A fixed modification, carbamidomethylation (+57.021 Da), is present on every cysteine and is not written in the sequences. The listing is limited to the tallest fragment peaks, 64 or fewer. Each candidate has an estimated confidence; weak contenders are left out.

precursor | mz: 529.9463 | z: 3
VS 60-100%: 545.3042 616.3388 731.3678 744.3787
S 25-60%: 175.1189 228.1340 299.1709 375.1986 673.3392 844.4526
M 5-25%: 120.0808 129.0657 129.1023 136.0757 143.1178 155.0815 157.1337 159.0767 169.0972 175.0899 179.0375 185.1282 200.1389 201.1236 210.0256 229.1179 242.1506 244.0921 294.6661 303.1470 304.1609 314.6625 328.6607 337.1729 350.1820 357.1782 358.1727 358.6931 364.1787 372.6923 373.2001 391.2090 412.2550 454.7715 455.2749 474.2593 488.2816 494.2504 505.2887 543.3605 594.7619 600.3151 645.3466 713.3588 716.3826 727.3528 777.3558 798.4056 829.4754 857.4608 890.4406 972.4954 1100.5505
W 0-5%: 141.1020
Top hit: YRAPQGALDAGLAER, almost certain, 99%
Molecular formula: C68H110N22O22; Monoisotopic mass: 1586.8165 Da; Protein's organism: Pseudomonas aeruginosa; Precursor neutral mass: 1586.817 Da
Fragment matches: 175.1189 = y1+ +R, 304.1609 = y2+ +E, 375.1986 = y3+ +A, 488.2816 = y4+ +L, 545.3042 = y5+ +G, 616.3388 = y6+ +A, 731.3678 = y7+ +D, 844.4526 = y8+ +L, 391.2090 = b3+ +YRA, 673.3392 = b6+ +PQG, 337.1729 = b6++, 744.3787 = b7+ +A, 372.6923 = b7++, 857.4608 = b8+ +L, 972.4954 = b9+ +D, 1100.5505 = b11+ +AG, 358.1727 = y3-NH3+, 713.3588 = y7-H2O+, 357.1782 = y7-H2O++, 303.1470 = b2-NH3+, 373.2001 = b3-H2O+, 328.6607 = b6-NH3++, 727.3528 = b7-NH3+, 364.1787 = b7-NH3++, 645.3466 = a6+, 716.3826 = a7+, 129.0657 = int GA, 141.1020 = int AP-CO, 157.1337 = int AL-CO, 169.0972 = int AP, 185.1282 = int AL, 201.1236 = int LD-CO, 229.1179 = int LD, 242.1506 = int GAL, 244.0921 = int DAG, 136.0757 = Y immonium

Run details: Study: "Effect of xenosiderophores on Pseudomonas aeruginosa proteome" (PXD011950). Species sampled: Pseudomonas aeruginosa PAO1. Conditions of this sample: strain: PAO1; material: cell lysate; medium: iron-starvation medium. Digestion protease: trypsin. Instrument | Q Exactive.